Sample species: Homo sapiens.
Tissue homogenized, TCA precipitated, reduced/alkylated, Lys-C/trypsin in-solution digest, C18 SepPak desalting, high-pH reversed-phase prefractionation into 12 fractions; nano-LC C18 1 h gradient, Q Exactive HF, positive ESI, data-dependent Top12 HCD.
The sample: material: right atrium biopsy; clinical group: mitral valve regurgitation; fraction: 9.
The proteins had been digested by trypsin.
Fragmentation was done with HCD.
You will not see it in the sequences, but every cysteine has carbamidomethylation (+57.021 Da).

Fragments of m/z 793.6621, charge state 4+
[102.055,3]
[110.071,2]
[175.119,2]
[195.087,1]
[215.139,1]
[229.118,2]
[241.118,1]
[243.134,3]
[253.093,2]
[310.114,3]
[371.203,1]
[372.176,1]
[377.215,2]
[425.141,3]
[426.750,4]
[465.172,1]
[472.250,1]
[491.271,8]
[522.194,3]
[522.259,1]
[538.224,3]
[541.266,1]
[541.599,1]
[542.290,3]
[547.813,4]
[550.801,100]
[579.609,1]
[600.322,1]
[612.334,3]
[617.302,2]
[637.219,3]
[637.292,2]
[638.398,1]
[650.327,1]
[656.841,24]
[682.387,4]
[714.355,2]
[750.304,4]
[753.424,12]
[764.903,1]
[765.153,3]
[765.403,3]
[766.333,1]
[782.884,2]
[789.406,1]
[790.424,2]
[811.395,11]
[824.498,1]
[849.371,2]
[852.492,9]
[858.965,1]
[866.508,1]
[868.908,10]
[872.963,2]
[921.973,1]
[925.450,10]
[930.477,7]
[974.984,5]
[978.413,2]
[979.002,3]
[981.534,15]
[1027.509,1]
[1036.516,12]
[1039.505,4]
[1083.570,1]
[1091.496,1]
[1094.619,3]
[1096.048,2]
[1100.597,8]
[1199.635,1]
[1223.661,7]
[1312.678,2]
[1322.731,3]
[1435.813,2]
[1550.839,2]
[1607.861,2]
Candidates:
#1 DVRTPLAVELEVLDGHDPDPGRLLCQTR | confident, 99%
Chemical formula: C135H223N41O45S; Calculated mass: 3170.6142 Da; Mass error: +1.6 ppm; Matched intensity: 92%; Backbone bonds with an ion: 19 of 27; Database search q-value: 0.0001; Protein match: Acyl-coenzyme A thioesterase 2, mitochondrial (ACOT2, P49753); Residues: 159-186; Taxon: Homo sapiens; Residues the ladder does not order: V2-R3, P5-L6, P20-R22, L23-T27
Peak labels:
m/z 175.119: y1
m/z 790.424: y6
m/z 1100.597: y9
m/z 550.801: y9^2+
m/z 1312.678: y11
m/z 656.841: y11^2+
m/z 714.355: y12^2+
m/z 782.884: y13^2+
m/z 522.259: y13^3+
m/z 811.395: y14^2+
m/z 541.266: y14^3+
m/z 868.908: y15^2+
m/z 579.609: y15^3+
m/z 925.450: y16^2+
m/z 617.302: y16^3+
m/z 974.984: y17^2+
m/z 650.327: y17^3+
m/z 1039.505: y18^2+
m/z 1096.048: y19^2+
m/z 764.903: y27^4+
m/z 371.203: b3
m/z 472.250: b4
m/z 682.387: b6
m/z 753.424: b7
m/z 377.215: b7^2+
m/z 852.492: b8
m/z 426.750: b8^2+
m/z 981.534: b9
m/z 491.271: b9^2+
m/z 1094.619: b10
m/z 547.813: b10^2+
m/z 1223.661: b11
m/z 612.334: b11^2+
m/z 1322.731: b12
m/z 1435.813: b13
m/z 1550.839: b14
m/z 1607.861: b15
m/z 872.963: b16^2+
m/z 930.477: b17^2+
m/z 979.002: b18^2+
m/z 1036.516: b19^2+
m/z 1083.570: y9-NH3
m/z 542.290: y9-NH3^2+
m/z 1027.509: b19-H2O^2+
m/z 824.498: a8
m/z 789.406: precursor-NH3^4+
m/z 195.087: int GH
m/z 215.139: int EL-CO
m/z 229.118: int VE
m/z 243.134: int EL
m/z 253.093: int HD
m/z 310.114: int DGH
m/z 372.176: int ELE
m/z 425.141: int DGHD
m/z 465.172: int HDPD
m/z 102.055: immonium E
m/z 110.071: immonium H
m/z 541.599: y14^3+ 13C
m/z 765.153: y27^4+ 13C
m/z 765.403: y27^4+ 13C2